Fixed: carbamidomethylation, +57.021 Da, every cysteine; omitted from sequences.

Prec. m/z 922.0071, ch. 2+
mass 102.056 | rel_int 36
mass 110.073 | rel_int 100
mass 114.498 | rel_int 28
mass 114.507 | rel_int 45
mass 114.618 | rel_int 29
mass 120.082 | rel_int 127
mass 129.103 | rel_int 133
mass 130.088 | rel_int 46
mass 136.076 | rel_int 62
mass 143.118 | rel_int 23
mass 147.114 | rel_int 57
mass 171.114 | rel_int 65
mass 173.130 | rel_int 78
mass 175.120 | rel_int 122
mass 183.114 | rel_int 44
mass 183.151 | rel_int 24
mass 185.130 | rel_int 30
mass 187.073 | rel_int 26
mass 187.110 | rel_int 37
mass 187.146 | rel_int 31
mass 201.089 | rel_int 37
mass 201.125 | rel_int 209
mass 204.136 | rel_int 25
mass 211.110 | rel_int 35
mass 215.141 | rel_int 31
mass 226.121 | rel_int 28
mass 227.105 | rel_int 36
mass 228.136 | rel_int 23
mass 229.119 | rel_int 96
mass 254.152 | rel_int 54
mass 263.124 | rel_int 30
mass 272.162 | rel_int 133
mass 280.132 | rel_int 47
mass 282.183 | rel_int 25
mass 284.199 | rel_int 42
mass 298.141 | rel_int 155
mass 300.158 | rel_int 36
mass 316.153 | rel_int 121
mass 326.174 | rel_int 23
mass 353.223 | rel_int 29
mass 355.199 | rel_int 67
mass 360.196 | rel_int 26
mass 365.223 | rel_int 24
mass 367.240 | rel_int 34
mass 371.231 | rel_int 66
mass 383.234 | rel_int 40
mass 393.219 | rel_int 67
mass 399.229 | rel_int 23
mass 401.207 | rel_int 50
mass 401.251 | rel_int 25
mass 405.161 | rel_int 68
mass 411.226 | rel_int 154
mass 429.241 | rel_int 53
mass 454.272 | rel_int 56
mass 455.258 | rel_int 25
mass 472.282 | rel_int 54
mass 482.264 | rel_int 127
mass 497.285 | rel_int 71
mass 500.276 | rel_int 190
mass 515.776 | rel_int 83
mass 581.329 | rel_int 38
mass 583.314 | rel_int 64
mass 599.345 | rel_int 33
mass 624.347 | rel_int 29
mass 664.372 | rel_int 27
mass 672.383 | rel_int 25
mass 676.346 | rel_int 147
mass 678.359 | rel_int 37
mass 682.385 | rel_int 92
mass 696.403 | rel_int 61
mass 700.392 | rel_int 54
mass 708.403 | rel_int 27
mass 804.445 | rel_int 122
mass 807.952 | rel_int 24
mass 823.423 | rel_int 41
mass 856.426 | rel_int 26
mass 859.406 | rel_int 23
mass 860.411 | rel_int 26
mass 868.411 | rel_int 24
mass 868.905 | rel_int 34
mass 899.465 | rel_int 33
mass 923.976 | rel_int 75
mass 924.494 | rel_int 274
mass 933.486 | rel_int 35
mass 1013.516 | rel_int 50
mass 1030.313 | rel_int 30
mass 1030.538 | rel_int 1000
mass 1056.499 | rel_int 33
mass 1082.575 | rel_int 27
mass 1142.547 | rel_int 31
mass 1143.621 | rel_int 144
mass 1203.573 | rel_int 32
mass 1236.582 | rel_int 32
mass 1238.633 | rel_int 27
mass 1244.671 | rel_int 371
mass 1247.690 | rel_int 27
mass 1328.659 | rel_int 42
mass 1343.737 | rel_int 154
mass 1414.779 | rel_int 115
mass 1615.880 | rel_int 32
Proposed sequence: EVSLAVTIPEKPGEFAR - very strong
Formula: C83H135N21O26
Calculated mass: 1841.9887 Da
Precursor mass error: +5.9 ppm
Explained intensity: 65%
Protein match: Threonine dehydratase (ILV1, Q59P56)
Location: 390-406
Labelled peaks: [(1030.54, "y9"), (1244.67, "y11"), (201.13, "a2"), (500.28, "b5"), (298.14, "b3-H2O"), (411.23, "b4-H2O"), (1343.74, "y12"), (676.35, "y6"), (1143.62, "y10"), (272.16, "internal SLA"), (482.26, "b5-H2O"), (120.08, "immonium F"), (175.12, "y1"), (804.45, "y7"), (316.15, "b3"), (1414.78, "y13"), (229.12, "b2"), (682.39, "b7-H2O"), (515.78, "y9 2+"), (355.20, "internal PEK"), (371.23, "internal VSLA"), (171.11, "internal AV"), (472.28, "a5"), (254.15, "internal SLA-H2O"), (700.39, "b7"), (429.24, "b4"), (1013.52, "y9-NH3"), (284.20, "internal LAV"), (581.33, "b6-H2O"), (187.11, "internal VS"), (227.11, "internal PE"), (102.06, "a1"), (211.11, "b2-H2O"), (933.49, "y8"), (599.35, "b6"), (215.14, "internal TI"), (187.15, "internal TI-CO"), (185.13, "internal LA"), (624.35, "b12-NH3 2+"), (1247.69, "b12-NH3"), (187.07, "internal GE"), (807.95, "y15 2+"), (143.12, "internal AV-CO")]

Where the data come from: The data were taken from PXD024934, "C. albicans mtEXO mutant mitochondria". The origin of the sample is Candida albicans. Experimental condition: material: isolated mitochondria; extract: FASP trypsin digest. Protease: trypsin. The instrument in this experiment was LTQ Orbitrap Elite; ions were fragmented by HCD.